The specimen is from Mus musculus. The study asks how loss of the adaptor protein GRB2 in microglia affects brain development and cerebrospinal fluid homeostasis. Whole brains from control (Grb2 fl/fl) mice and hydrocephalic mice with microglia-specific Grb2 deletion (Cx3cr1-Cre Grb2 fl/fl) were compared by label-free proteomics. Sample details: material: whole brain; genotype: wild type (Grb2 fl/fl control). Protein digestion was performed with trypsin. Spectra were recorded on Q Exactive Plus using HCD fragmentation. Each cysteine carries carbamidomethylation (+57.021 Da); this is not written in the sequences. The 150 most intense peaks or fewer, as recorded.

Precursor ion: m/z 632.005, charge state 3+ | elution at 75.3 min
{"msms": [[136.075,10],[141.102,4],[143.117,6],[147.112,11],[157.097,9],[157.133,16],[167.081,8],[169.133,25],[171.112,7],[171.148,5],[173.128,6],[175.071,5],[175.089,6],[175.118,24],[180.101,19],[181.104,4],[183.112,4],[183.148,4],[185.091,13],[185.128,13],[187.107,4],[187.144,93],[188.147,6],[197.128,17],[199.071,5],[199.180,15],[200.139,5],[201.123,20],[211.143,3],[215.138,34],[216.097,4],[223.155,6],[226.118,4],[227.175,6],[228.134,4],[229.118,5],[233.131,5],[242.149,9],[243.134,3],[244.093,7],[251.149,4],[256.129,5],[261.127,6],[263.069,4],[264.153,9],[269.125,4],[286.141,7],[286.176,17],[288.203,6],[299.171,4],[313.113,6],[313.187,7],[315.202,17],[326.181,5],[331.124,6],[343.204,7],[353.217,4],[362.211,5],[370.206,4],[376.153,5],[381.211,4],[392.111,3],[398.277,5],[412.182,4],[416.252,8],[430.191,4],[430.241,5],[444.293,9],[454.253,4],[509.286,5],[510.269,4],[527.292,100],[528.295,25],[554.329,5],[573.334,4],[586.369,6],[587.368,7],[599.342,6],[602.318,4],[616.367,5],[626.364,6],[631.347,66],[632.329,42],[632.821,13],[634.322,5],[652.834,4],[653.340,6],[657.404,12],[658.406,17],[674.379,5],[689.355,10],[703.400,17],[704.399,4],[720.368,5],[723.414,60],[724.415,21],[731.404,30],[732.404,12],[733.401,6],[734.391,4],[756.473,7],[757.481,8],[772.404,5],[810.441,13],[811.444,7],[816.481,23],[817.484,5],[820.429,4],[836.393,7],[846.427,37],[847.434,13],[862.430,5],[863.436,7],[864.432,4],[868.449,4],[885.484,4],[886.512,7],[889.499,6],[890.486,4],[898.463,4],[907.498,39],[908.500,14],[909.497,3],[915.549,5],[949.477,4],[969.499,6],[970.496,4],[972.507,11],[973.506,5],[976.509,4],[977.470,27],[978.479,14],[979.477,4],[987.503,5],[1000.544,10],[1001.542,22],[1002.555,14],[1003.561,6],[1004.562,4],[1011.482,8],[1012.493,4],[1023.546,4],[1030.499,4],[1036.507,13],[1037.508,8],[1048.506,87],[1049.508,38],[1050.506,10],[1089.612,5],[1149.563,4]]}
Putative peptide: ALAGLQSSSATPSPVPSPAR
Estimated confidence: 0.99
Formula: C81H136N24O28 | Matched intensity: 26% | Backbone bonds with an ion: 11 of 19 | Source protein: Caskin-1 (Caskin1, Q6P9K8) | Protein positions: 1288-1307 | Taxon: Mus musculus | Order not shown by the fragments: A1-L2, A3-G4, L5-Q6, S7-T11, P18-A19
Ion assignments: 175.118 -> y1, 343.204 -> y3, 430.241 -> y4, 527.292 -> y5, 264.153 -> y5^2, 626.364 -> y6, 723.414 -> y7, 362.211 -> y7^2, 810.441 -> y8, 907.498 -> y9, 454.253 -> y9^2, 185.128 -> b2, 313.187 -> b4, 554.329 -> b6, 987.503 -> b11, 326.181 -> y3-NH3, 509.286 -> y5-H2O, 510.269 -> y5-NH3, 868.449 -> b10-H2O, 969.499 -> b11-H2O, 157.133 -> a2, 242.149 -> LAG internal, 256.129 -> SPA internal, 286.141 -> TPS internal, 299.171 -> GLQ internal, 370.206 -> AGLQ internal, 381.211 -> PSPV internal, 528.295 -> y5 M+1, 724.415 -> y7 M+1, 811.444 -> y8 M+1, 908.500 -> y9 M+1, 909.497 -> y9 M+2, 970.496 -> b11-H2O M+1
Likely co-fragmented peptide: SSSSVLSSLTPAK, 2+, precursor 632.35. Ions: 147.112 -> y1, 175.071 -> b2, 315.202 -> y3, 416.252 -> y4, 616.367 -> y6, 703.400 -> y7, 816.481 -> y8, 915.549 -> y9, 949.477 -> b10, 1089.612 -> y11